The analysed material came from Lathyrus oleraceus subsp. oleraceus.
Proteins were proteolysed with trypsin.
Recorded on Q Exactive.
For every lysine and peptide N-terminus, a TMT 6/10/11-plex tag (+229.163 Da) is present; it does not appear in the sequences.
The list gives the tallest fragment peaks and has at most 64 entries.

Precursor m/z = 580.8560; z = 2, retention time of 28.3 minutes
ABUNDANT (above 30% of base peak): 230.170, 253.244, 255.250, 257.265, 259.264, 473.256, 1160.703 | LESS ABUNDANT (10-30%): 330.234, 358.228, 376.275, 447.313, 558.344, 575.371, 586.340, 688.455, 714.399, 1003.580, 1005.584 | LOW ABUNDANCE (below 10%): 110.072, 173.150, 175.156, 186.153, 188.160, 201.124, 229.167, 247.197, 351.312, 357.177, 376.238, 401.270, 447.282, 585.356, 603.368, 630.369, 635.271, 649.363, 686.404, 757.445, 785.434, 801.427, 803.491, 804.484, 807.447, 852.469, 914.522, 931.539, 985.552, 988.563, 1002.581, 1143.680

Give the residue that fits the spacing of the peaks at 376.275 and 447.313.
Peak-to-peak difference 71.038; matches alanine (A), residue mass 71.037.

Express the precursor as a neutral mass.
Take the m/z, subtract 1.00728, multiply what remains by 2, and you get 1159.697 Da.

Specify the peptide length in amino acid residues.
The peptide has 7 residues.

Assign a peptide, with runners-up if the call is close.
- QDAAVAK	good

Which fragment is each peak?
y1 376.275
y2 447.313
y5 688.455
b1 358.228
b2 473.256
b5 714.399
b6 785.434
a1 330.234
a5 686.404
a6 757.445
parent 1160.703
internal DAAV 357.177
intact tag 230.170

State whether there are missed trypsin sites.
Zero.

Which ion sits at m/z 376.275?
m/z 376.275 is identified as y1, representing the last residue (K), charge 1+.

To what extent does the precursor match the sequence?
Calculated m/z: 580.8556; error: +0.7 ppm.